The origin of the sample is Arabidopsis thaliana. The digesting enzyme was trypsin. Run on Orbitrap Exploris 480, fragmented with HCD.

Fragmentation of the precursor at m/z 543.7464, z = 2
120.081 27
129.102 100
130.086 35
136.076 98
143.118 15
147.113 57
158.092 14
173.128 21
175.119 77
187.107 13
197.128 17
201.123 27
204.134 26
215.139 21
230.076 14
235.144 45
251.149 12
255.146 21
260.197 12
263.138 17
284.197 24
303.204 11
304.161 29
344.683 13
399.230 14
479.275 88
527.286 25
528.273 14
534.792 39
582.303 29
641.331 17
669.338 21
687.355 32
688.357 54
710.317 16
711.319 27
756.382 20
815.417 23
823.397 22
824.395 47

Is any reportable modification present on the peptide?
No, none to report.

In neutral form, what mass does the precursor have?
Using (m/z − 1.00728) × 2, the mass is 1085.478 Da.

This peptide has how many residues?
9 amino acid residues.

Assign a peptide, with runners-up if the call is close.
DNTSSPYFR
Match probability: 99%

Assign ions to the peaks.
[(136.08, "imm Y"), (175.12, "y1"), (582.30, "y4"), (120.08, "imm F"), (669.34, "y5"), (756.38, "y6"), (158.09, "y1-NH3"), (230.08, "b2")]

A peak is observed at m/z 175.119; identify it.
Identity of m/z 175.119: y1 - the last residue (R), charge 1+.